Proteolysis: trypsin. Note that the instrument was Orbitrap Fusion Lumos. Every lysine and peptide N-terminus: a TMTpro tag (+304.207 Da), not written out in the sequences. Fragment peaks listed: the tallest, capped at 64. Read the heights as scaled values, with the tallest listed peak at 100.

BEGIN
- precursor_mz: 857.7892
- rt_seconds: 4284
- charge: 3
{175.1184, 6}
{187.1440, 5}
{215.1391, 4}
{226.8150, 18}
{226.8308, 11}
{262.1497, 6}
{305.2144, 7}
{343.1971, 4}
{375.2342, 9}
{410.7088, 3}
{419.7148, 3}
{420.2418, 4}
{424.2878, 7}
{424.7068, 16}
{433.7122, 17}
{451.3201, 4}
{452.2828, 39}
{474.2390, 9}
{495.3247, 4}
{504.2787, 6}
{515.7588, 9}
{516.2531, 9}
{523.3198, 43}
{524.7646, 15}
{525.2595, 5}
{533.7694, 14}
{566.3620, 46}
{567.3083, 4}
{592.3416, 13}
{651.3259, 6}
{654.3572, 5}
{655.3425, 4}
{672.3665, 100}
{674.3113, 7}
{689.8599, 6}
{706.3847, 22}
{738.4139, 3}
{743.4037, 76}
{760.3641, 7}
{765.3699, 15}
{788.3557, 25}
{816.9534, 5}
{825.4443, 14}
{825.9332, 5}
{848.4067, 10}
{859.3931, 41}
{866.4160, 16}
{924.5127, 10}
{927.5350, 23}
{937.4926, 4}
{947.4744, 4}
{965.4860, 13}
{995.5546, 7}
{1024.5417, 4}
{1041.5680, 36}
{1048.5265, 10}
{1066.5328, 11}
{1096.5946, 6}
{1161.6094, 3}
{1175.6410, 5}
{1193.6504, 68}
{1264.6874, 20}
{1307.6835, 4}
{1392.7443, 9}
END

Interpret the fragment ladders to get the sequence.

Precursor (3+) at m/z 857.7892: neutral mass 2570.346 Da.

We read the y series from the C-terminus, starting from water plus a proton (19.018):
y1 175.1184: +156.1006 = R
y? 738.4139: +563.2955 = a gap of unknown composition
y? 825.4443: +87.0304 = S
y? 924.5127: +99.0684 = V
y? 995.5546: +71.0419 = A
y? 1096.5946: +101.0400 = T
y? 1193.6504: +97.0558 = P
y? 1264.6874: +71.0370 = A
y? 1392.7443: +128.0569 = Q
Last y ion to MH+: 1178.61 = a gap of unknown composition

The b ladder begins at 1.007 (a proton) and is read from the N-terminus:
b1 420.2418: +419.2345 = D with the terminal +304.21
b? 651.3259: +231.0841 = perhaps C + Q (order unknown)
b? 765.3699: +114.0440 = N
b? 866.4160: +101.0461 = T
b? 965.4860: +99.0700 = V
b? 1066.5328: +101.0468 = T
b? 1307.6835: +241.1507 = perhaps L/I + Q (order unknown)

Joining the ladders at b 1066.5328 and y 1392.7443: 113.08 = L/I

What the steps support is D<gap 231.0841>NTVTLQAPTAVS<gap 563.2955>R; they leave the rest open. Leu and Ile weigh the same, so both are written L.

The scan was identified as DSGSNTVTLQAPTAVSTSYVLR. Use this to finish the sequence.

SGS weighs 231.086, for the gap of 231.0841.
TSYVL weighs 563.296, for the gap of 563.2955.
Its calculated mass is 2570.351 Da, and the precursor gives 2570.346.

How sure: confident, 99%
Peak labels: 175.1184 y1, 305.2144 intact tag, 343.1971 internal TLQ, 420.2418 b1, 651.3259 b4, 738.4139 y6, 765.3699 b5, 825.4443 y7, 848.4067 b6-H2O, 866.4160 b6, 924.5127 y8, 937.4926 a7, 947.4744 b7-H2O, 965.4860 b7, 995.5546 y9, 1024.5417 y20-NH3^2, 1048.5265 b8-H2O, 1066.5328 b8, 1096.5946 y10, 1161.6094 b9-H2O, 1175.6410 y11-H2O, 1193.6504 y11, 1264.6874 y12, 1307.6835 b10, 1392.7443 y13